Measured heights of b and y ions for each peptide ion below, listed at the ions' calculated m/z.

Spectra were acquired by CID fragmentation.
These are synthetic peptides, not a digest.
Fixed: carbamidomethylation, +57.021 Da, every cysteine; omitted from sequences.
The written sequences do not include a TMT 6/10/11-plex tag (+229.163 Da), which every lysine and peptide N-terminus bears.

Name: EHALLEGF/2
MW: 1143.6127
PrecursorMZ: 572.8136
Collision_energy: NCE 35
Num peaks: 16
166.086 20 y1
223.108 20 y2
340.700 290 b4^2
352.150 40 y3
359.213 30 b1
397.242 330 b5^2
461.763 999 b6^2
465.234 70 y4
490.274 739 b7^2
496.272 110 b2
578.318 10 y5
649.356 10 y6
680.393 370 b4
793.477 330 b5
922.520 40 b6
979.541 10 b7

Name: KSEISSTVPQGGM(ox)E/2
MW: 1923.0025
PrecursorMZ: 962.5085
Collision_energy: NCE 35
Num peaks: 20
409.139 11 y4
587.428 54 b1
596.353 32 b7^2
634.250 763 y6
645.887 118 b8^2
694.414 11 b9^2
733.319 43 y7
758.443 107 b10^2
786.953 54 b11^2
803.503 54 b3
815.464 86 b12^2
888.982 64 b13^2
916.587 75 b4
921.398 86 y9
1003.619 43 b5
1008.430 11 y10
1090.651 32 b6
1191.698 161 b7
1290.767 999 b8
1515.878 11 b10

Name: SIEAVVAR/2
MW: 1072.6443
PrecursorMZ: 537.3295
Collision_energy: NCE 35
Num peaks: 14
175.119 250 y1
246.156 30 y2
317.202 200 b1
345.224 40 y3
430.286 140 b2
444.293 40 y4
515.330 609 y5
559.329 500 b3
630.366 559 b4
644.373 210 y6
729.434 999 b5
757.457 260 y7
828.503 669 b6
899.540 440 b7

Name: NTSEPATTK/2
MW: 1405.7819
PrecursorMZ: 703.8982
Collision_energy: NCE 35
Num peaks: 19
344.213 150 b1
373.734 20 y5^2
376.276 170 y1
438.255 20 y6^2
445.261 120 b2
477.323 110 y2
481.771 20 y7^2
532.293 120 b3
578.371 210 y3
649.408 150 y4
661.335 969 b4
746.461 999 y5
758.388 40 b5
829.425 130 b6
875.504 90 y6
930.473 70 b7
962.536 180 y7
1031.521 30 b8
1063.583 160 y8

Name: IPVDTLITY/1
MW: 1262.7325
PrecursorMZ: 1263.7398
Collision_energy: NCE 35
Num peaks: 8
539.375 40 b3
654.402 380 b4
755.450 160 b5
824.440 30 y7
868.534 460 b6
921.493 160 y8
981.618 699 b7
1082.666 999 b8

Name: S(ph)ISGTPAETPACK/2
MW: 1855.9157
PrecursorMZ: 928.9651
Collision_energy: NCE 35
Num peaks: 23
376.276 90 y1
397.169 60 b1
510.253 20 b2
536.306 80 y2
597.285 30 b3
607.344 20 y3
654.306 30 b4
704.396 509 y4
730.884 10 y12^2
755.354 70 b5
805.444 430 y5
852.407 30 b6
934.487 40 y6
1005.524 50 y7
1052.486 180 b8
1102.576 999 y8
1153.534 30 b9
1203.624 90 y9
1260.646 140 y10
1321.624 20 b11
1347.678 130 y11
1460.762 100 y12
1481.654 30 b12

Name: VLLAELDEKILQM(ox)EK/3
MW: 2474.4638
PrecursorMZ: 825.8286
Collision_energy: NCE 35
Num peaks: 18
376.276 10 y1
442.323 10 b2
555.407 10 b3
735.453 20 b9^2
746.944 60 y8^2
755.486 20 b5
791.995 30 b10^2
804.458 999 y9^2
848.537 30 b11^2
861.000 10 y10^2
893.496 20 y5
912.566 30 b12^2
961.039 20 y12^2
983.597 50 b7
986.084 20 b13^2
1017.581 20 y13^2
1050.605 10 b14^2
1074.124 20 y14^2

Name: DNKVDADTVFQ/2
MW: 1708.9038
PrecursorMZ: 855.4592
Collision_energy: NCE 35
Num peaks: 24
294.145 50 y2
345.197 80 b1
459.240 10 b2
515.800 569 b5^2
551.319 40 b6^2
609.288 779 y5
626.343 40 y9^2
659.356 490 b8^2
680.325 70 y6
683.364 80 y10^2
708.890 999 b9^2
782.425 889 b10^2
795.352 30 y7
816.498 50 b3
894.420 10 y8
915.566 40 b4
1030.593 160 b5
1101.630 20 b6
1216.657 60 b7
1251.678 10 y9
1317.705 20 b8
1365.721 80 y10
1416.773 70 b9
1563.842 20 b10

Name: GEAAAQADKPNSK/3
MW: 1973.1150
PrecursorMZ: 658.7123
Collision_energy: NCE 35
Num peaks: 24
376.276 30 y1
416.234 50 b2
463.308 30 y2
487.271 40 b3
516.334 999 y5^2
558.308 50 b4
573.848 40 y6^2
577.351 30 y3
609.366 30 y7^2
629.346 100 b5
650.867 170 b9^2
673.396 30 y8^2
674.403 200 y4
699.393 10 b10^2
708.914 30 y9^2
744.433 40 y10^2
756.415 20 b11^2
757.404 60 b6
779.951 80 y11^2
799.931 20 b12^2
828.441 30 b7
844.473 20 y12^2
943.468 490 b8
1031.661 20 y5

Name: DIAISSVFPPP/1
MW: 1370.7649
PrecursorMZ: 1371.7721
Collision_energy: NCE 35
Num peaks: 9
458.281 10 b2
529.318 30 b3
642.402 40 b4
729.434 30 b5
816.466 60 b6
915.535 180 b7
1062.603 999 b8
1159.656 80 b9
1256.709 40 b10

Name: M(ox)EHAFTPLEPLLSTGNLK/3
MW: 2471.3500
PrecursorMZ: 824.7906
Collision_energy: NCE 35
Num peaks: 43
322.157 30 b3^2
357.676 20 b4^2
376.276 420 y1
377.206 80 b1
431.210 40 b5^2
481.734 120 b6^2
489.360 190 y2
506.248 30 b2
530.260 20 b7^2
537.840 10 y8^2
586.802 759 b8^2
603.403 270 y3
643.307 150 b3
651.323 969 b9^2
660.424 729 y4
699.850 200 b10^2
707.429 30 y11^2
714.344 50 b4
755.956 30 y12^2
756.392 859 b11^2
761.472 480 y5
806.480 230 y13^2
812.934 539 b12^2
848.504 999 y6
856.450 350 b13^2
861.413 130 b5
880.014 30 y14^2
906.974 110 b14^2
915.532 20 y15^2
935.485 220 b15^2
961.588 220 y7
962.460 460 b6
984.062 20 y16^2
992.506 260 b16^2
1049.048 779 b17^2
1059.513 10 b7
1074.672 40 y8
1171.725 529 y9
1172.597 420 b8
1300.767 60 y10
1301.640 410 b9
1510.904 30 y12
1511.777 30 b11